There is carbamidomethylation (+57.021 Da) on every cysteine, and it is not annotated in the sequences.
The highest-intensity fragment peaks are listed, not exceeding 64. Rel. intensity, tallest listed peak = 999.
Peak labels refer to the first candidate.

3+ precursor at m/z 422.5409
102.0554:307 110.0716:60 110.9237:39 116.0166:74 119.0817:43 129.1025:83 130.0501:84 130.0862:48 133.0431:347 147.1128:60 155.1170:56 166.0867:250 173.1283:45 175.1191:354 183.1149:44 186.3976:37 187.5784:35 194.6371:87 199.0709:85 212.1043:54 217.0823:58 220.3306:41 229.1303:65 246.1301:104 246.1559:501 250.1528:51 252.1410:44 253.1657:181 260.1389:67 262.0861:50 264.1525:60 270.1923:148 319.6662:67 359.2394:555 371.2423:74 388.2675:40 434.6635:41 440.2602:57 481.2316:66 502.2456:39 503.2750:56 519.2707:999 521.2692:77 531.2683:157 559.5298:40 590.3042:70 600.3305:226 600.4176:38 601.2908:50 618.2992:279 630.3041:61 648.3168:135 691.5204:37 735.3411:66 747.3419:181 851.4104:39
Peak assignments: immonium E (102.0554); immonium C(cam) (133.0431); y1 (175.1191); int. SE-H2O (199.0709); int. SE (217.0823); y2-NH3 (229.1303); y2 (246.1559); b2-NH3 (253.1657); y4++ (260.1389); int. TC (262.0861); b2 (270.1923); y3 (359.2394); b3 (371.2423); y4-NH3 (502.2456); a4 (503.2750); y4 (519.2707); b4 (531.2683); a5 (590.3042); b5 (618.2992); y5-H2O (630.3041); y5 (648.3168); y6 (735.3411); b6 (747.3419)
Peptide call: LRTCSECLAR [0.99]
Chemical formula: C49H88N18O17S2
Calculated mass: 1264.6016 Da
Bond coverage: 8 of 9
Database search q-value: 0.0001

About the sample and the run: Taxon: Macaca mulatta. Sample conditions: material: cerebrospinal fluid. Proteolysis: trypsin. Instrument: Q Exactive (fragmentation by HCD).